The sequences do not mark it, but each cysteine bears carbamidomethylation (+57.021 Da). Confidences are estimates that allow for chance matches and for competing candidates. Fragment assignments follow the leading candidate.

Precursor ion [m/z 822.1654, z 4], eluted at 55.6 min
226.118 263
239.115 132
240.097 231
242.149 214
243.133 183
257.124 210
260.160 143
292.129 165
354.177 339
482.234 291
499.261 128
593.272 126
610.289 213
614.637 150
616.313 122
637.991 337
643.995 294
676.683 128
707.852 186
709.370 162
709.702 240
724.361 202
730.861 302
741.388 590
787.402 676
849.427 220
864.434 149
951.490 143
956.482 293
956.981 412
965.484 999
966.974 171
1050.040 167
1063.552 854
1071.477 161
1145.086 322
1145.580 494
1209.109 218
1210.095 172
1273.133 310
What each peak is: 226.118 is QP internal, 242.149 is y_2-H2O, 243.133 is y_2-NH3, 257.124 is QQ internal, 260.160 is y_2, 292.129 is YQ internal, 354.177 is QQP internal, 482.234 is QQQP internal, 499.261 is y_4-NH3, 616.313 is PVYQQ internal, 643.995 is b_17(3+), 709.370 is b_19(3+), 709.702 is b_19(3+) M+1, 724.361 is y_6-NH3, 730.861 is b_12(2+), 741.388 is y_6, 787.402 is b_13(2+), 864.434 is b_7, 956.482 is b_17-H2O(2+), 956.981 is b_17-NH3(2+), 965.484 is b_17(2+), 1063.552 is b_19(2+), 1145.086 is b_20(2+), 1145.580 is b_20(2+) M+1, 1209.109 is b_21(2+), 1273.133 is b_22(2+)
Peptide call: RPPEQQQPQPHHIPTSAPVYQQPQQQQL (confidence 90%)
Modifications: none; Elemental formula: C144H221N45O44; Theoretical neutral mass: 3284.6439 Da; Backbone bonds with an ion: 9 of 27; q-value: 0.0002; Termini: one end was not made by the enzyme; Residues the ladder does not order: R1-Q7, P8-H12, P14-A17, P18-V19, P23-Q26, Q27-L28

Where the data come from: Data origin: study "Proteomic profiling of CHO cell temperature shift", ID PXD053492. The sample was obtained from Cricetulus griseus. Sample conditions: strain: CHO-K1 (monoclonal antibody producing); material: cells; medium: SFM-II; treatment: 37 °C (no shift). Proteins were subjected to digestion with trypsin. Spectra were acquired by HCD fragmentation; the instrument was Orbitrap Eclipse.